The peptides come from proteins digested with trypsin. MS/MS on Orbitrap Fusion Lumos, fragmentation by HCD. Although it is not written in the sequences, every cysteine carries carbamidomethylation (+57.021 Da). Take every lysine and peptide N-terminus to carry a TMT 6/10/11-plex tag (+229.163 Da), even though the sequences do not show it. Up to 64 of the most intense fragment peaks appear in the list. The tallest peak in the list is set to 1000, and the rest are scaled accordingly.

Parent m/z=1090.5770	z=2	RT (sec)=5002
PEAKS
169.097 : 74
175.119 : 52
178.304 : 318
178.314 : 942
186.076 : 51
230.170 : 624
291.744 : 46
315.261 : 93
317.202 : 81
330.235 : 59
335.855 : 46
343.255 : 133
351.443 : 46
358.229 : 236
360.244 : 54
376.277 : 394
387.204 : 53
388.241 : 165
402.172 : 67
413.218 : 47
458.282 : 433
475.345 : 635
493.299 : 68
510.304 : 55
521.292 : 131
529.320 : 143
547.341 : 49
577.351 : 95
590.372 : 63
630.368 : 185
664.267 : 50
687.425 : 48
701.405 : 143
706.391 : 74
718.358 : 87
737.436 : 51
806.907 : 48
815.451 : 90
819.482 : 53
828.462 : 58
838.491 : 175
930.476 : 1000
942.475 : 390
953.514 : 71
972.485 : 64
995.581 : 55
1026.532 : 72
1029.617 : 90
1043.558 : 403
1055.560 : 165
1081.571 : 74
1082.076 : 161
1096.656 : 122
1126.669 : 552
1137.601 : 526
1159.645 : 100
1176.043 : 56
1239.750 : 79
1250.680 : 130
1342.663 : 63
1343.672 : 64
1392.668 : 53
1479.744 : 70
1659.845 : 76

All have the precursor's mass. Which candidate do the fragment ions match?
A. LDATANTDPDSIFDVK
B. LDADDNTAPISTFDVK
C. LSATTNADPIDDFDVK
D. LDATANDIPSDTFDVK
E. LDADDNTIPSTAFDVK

D
Ion matches (b and y): 11 for A, 9 for B, 5 for C, 18 for D and 7 for E.

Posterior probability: 99%
Fragment assignments: 376.277 = y1 +K | 475.345 = y2 +V | 590.372 = y3 +D | 737.436 = y4 +F | 838.491 = y5 +T | 953.514 = y6 +D | 1137.601 = y8 +PS | 1250.680 = y9 +I | 1479.744 = y11 +ND | 343.255 = b1 +L | 458.282 = b2 +D | 529.320 = b3 +A | 630.368 = b4 +T | 701.405 = b5 +A | 815.451 = b6 +N | 930.476 = b7 +D | 1043.558 = b8 +I | 1342.663 = b11 +PSD | 1026.532 = b8-NH3 | 315.261 = a1 | 1081.571 = parent-H2O++ | 1082.076 = parent-NH3++ | 230.170 = cleaved tag | 1343.672 = b11 iso1
Probably co-isolated: SAPVNEDIPPLLESGGK, 2+, precursor 1091.11. Ions: 388.241 = b2 | 577.351 = y4 | 706.391 = y5 | 819.482 = y6 | 942.475 = b7 | 1029.617 = y8 | 1055.560 = b8 | 1126.669 = y9 | 1239.750 = y10